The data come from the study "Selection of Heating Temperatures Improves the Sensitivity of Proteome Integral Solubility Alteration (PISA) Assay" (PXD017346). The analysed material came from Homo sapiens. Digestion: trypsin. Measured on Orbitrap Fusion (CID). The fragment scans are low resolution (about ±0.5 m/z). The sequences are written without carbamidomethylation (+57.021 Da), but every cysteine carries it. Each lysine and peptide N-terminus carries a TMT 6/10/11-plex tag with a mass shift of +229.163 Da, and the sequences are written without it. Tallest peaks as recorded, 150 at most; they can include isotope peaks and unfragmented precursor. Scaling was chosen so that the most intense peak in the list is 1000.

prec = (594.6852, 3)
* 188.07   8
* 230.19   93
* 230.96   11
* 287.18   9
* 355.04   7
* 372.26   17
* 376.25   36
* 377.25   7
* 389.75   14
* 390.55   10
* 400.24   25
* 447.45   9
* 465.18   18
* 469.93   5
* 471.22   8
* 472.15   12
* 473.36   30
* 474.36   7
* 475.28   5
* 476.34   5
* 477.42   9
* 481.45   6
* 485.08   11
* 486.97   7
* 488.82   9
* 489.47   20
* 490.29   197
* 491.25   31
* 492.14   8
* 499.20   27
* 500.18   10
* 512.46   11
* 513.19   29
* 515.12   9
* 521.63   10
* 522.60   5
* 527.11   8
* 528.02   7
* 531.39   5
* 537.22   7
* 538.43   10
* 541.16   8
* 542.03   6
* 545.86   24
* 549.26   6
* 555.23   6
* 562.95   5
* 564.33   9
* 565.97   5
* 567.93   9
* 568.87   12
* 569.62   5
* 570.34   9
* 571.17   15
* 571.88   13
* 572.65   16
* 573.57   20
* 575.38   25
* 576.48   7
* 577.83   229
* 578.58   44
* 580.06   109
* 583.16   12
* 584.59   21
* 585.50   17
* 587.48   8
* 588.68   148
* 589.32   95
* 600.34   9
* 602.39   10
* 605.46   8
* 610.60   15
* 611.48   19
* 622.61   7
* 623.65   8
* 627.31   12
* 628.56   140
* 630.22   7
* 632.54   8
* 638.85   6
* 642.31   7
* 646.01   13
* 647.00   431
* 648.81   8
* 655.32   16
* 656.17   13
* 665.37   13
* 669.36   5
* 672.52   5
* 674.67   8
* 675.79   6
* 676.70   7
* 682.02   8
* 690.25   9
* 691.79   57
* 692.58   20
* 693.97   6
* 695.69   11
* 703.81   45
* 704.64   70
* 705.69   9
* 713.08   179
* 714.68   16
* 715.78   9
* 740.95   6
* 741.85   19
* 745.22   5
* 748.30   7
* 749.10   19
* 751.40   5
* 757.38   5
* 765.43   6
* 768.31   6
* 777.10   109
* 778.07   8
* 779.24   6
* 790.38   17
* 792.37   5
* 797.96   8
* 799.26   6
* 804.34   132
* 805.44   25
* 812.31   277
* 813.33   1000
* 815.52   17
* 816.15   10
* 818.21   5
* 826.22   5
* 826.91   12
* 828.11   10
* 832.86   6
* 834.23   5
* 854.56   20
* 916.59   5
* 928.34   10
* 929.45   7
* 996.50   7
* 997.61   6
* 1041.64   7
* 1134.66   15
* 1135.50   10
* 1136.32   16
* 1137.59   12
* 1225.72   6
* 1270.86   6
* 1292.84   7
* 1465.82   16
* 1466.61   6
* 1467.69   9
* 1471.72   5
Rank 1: GIVELLLTSDNK and a sodium ion in place of a proton (+21.982 Da), position not fixed by the fragments
Confidence: 0.90
Also possible: none found
From protein: Beta-galactosidase-1-like protein 2 (GLB1L2, Q8IW92); Protein positions: 223-234; Protein's organism: Homo sapiens; Observed mass: 1781.034 Da
Peak assignments: 647.00 is b(10)++, 577.83 is y(8)++, 490.29 is y(2), 588.68 is p-H2O+++, 628.56 is b(4), 691.79 is y(10)++, 703.81 is b(11)++, 376.25 is y(1), 491.25 is y(2) iso1, 473.36 is y(2)-NH3, 499.20 is b(3), 400.24 is b(2), 500.18 is b(3) iso1, 474.36 is y(2)-NH3 iso1, 377.25 is y(1) iso1